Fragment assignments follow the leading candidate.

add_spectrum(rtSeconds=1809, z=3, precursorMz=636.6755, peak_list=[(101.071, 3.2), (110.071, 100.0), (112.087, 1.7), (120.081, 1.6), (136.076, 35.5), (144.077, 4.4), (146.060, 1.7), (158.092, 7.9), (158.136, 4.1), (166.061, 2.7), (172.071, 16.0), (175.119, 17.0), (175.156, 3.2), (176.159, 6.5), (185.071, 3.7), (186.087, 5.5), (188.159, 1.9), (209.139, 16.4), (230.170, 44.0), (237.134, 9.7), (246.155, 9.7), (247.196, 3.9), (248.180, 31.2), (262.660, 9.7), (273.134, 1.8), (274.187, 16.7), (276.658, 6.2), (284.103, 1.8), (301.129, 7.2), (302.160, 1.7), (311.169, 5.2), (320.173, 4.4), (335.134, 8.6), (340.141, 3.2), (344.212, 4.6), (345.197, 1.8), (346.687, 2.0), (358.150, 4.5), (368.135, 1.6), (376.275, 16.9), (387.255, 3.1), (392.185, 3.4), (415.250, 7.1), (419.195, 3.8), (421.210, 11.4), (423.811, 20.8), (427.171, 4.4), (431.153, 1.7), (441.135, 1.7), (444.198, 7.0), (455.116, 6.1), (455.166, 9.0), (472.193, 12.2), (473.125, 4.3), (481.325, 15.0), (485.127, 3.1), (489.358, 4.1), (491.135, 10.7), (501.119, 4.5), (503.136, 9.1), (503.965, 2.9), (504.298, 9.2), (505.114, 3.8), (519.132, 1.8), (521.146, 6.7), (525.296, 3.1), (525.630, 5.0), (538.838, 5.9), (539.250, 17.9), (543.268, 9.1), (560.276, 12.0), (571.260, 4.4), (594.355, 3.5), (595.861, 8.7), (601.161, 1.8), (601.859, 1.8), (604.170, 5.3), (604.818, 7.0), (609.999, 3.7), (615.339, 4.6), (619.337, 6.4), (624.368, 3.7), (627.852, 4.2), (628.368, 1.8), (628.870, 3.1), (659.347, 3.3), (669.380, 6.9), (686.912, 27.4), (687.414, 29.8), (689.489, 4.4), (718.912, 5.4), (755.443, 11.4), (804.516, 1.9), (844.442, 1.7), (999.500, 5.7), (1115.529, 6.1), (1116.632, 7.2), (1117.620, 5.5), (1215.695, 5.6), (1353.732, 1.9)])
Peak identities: 110.071: Imm-H, 230.170: cleaved tag, 136.076: Imm-Y, 687.414: y8-CH4SO^2 13C, 686.912: y8-CH4SO^2, 423.811: y3^2, 376.275: y1, 172.071: b2, 481.325: y4^2, 472.193: b4, 543.268: a5, 455.166: b4-NH3, 595.861: y6^2, 335.134: b3, 444.198: a4, 669.380: y7^2, 538.838: y5^2, 718.912: y8^2, 525.630: y9^3 13C, 615.339: parent-CH4SO^3, 358.150: internal GYH, 144.077: a2, 571.260: b5, 489.358: y2, 525.296: y9^3
Possible identities:
* NGYHVM[Oxidation]NDDK[TMT6plex]LK[TMT6plex] | almost certain, 99%
Modified residues: oxidation on M6, a TMT 6/10/11-plex tag on K10 and a TMT 6/10/11-plex tag on K12; Chemical formula: C77[13C]8H136N20[15N]2O25S; Matched intensity: 49%; Species: Plasmodium falciparum; Order not shown by the fragments: N1-G2

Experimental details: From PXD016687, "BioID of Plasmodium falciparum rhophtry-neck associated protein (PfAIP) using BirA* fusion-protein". The sample comes from Plasmodium falciparum. Sample details: material: schizont-infected erythrocytes; genotype: PfAIP-2xFKBP-GFP with mCherry-FRB-BirA* ligase; extract: streptavidin enrichment of biotinylated proteins; method: TMT labelling, nanoLC-MS/MS Q Exactive Plus, positive DDA; mixed samples: rapalog-treated and untreated. Peptides were produced with trypsin as the protease.